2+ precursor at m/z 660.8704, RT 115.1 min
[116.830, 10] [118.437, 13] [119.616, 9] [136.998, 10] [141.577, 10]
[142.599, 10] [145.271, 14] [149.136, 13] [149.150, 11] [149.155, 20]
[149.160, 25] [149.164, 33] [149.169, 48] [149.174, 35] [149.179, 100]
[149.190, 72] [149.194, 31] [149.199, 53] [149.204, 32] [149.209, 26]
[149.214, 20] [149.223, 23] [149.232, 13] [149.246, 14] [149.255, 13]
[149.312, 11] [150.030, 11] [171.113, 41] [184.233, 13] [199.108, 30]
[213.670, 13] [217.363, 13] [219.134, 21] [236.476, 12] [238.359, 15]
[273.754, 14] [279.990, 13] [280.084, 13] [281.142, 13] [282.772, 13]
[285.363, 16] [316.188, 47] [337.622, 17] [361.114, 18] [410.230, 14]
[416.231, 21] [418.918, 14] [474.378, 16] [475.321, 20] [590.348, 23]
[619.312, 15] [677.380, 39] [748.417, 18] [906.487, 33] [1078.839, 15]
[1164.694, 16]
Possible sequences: {"(tmtpro)-AVN(deam)SATGVPTV": "99%"}
Modified residues: a TMTpro tag on the N-terminus and deamidation on N3; Calculated monoisotopic mass: 1319.7257 Da; Precursor error: +0.4 ppm; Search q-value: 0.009; Protein: Polyadenylate-binding protein 1 (Pabpc1, P29341); Organism: Mus musculus; Precursor neutral mass: 1319.726 Da; Order taken from the database: A1-V2, T6-G7, T10-V11
What each peak is:
[116.830, 10][none] [118.437, 13][none] [119.616, 9][none] [136.998, 10][none] [141.577, 10][none]
[142.599, 10][none] [145.271, 14][none] [149.136, 13][none] [149.150, 11][none] [149.155, 20][none]
[149.160, 25][none] [149.164, 33][none] [149.169, 48][none] [149.174, 35][none] [149.179, 100][none]
[149.190, 72][none] [149.194, 31][none] [149.199, 53][none] [149.204, 32][none] [149.209, 26][none]
[149.214, 20][none] [149.223, 23][none] [149.232, 13][none] [149.246, 14][none] [149.255, 13][none]
[149.312, 11][none] [150.030, 11][none] [171.113, 41][none] [184.233, 13][none] [199.108, 30][none]
[213.670, 13][none] [217.363, 13][none] [219.134, 21][y2] [236.476, 12][none] [238.359, 15][none]
[273.754, 14][none] [279.990, 13][none] [280.084, 13][none] [281.142, 13][none] [282.772, 13][none]
[285.363, 16][none] [316.188, 47][y3] [337.622, 17][none] [361.114, 18][none] [410.230, 14][none]
[416.231, 21][none] [418.918, 14][none] [474.378, 16][none] [475.321, 20][b2] [590.348, 23][b3]
[619.312, 15][none] [677.380, 39][b4] [748.417, 18][b5] [906.487, 33][b7] [1078.839, 15][none]
[1164.694, 16][none]

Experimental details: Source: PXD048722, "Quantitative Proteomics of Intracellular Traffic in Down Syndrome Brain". Derived from Mus musculus. Recorded for this sample: strain: Ts65Dn x B6C3F1 offspring; material: cerebral cortex synaptic fraction; extract: Triton-insoluble synaptic fraction. Digestion enzyme: trypsin. Data acquired on Orbitrap Fusion.